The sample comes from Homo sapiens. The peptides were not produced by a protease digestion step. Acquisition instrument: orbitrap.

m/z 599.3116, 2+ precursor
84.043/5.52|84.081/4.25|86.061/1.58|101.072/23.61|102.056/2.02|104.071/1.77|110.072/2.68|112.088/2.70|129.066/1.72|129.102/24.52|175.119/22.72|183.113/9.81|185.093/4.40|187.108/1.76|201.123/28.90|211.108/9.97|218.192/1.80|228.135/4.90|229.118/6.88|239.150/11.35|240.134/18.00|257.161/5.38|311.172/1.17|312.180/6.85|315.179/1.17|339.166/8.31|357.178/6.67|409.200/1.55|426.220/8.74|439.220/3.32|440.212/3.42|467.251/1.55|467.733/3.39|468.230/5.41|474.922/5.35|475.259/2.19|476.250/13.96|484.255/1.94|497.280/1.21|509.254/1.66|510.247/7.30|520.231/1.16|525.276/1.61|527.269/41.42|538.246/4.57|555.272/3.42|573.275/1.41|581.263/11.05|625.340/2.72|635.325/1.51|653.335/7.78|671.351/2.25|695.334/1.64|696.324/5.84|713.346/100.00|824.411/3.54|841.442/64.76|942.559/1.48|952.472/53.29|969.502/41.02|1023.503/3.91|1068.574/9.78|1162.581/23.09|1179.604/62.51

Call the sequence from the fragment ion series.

The precursor's neutral mass is 1196.609 Da, given m/z 599.3116 and charge 2+.

From the C-terminus, the y series, with water plus one proton (19.018) as its origin:
y1 175.119: +156.101 = R
y2 312.180: +137.061 = H
y3 426.220: +114.040 = N
y4 527.269: +101.049 = T
y5 713.346: +186.077 = W
y6 841.442: +128.096 = K
y7 969.502: +128.060 = Q
y8 1068.574: +99.072 = V
Beyond the last y ion, up to the whole peptide (MH+): 129.04 = E

b-ion ladder, read starting at the N-terminus, from a single proton (1.007):
b2 229.118: +228.111 = a gap that may be D + L/I, or E + V, or M + P (this step gives no order)
b3 357.178: +128.060 = Q
b5 671.351: +314.173 = a gap that may be K + W (this step gives no order)
b ion 1023.503: +352.152 = an unresolved gap
Spacing between the final b ion and MH+ minus water: 156.10 = R

Result: EVQKWTNHR, 1196.605 Da (calculated).

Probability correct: 99%
Peaks accounted for:
84.043	E-H2O immonium
84.081	K-NH3 immonium
101.072	Q immonium
102.056	a1
110.072	H immonium
112.088	R-NH3 immonium
175.119	y1
201.123	a2
211.108	b2-H2O
228.135	internal VQ
229.118	b2
257.161	internal QK
312.180	y2
339.166	b3-H2O
357.178	b3
409.200	y3-NH3
426.220	y3
476.250	y7-H2O++
509.254	y4-H2O
510.247	y4-NH3
527.269	y4
653.335	b5-H2O
671.351	b5
695.334	y5-H2O
696.324	y5-NH3
713.346	y5
824.411	y6-NH3
841.442	y6
952.472	y7-NH3
969.502	y7
1023.503	b8
1068.574	y8